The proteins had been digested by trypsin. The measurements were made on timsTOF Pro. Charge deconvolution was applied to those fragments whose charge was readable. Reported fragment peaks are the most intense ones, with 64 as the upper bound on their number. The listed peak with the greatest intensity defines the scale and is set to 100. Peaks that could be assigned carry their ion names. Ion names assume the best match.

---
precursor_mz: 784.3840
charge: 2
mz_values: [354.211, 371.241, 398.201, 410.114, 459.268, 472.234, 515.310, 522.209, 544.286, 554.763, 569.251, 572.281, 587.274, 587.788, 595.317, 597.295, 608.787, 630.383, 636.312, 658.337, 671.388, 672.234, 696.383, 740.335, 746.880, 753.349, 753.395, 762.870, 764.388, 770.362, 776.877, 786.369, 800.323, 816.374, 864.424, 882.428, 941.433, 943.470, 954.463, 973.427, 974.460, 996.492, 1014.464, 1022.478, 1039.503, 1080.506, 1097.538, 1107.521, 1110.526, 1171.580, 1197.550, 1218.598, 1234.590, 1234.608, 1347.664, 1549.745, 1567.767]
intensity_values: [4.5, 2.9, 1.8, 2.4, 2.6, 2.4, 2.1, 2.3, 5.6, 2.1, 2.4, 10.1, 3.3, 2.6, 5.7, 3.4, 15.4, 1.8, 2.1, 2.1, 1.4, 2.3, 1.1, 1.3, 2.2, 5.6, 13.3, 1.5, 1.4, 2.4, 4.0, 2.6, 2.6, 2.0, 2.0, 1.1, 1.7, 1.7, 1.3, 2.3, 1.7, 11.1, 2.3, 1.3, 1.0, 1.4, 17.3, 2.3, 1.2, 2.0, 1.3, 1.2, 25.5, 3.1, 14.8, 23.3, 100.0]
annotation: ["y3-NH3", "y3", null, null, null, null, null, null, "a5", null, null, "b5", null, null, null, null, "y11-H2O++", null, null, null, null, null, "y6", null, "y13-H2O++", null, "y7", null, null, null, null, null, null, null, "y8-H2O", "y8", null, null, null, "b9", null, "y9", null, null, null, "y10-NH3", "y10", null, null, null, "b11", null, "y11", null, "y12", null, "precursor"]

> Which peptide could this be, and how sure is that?
GYLHTNEGTHSPVR (almost certain)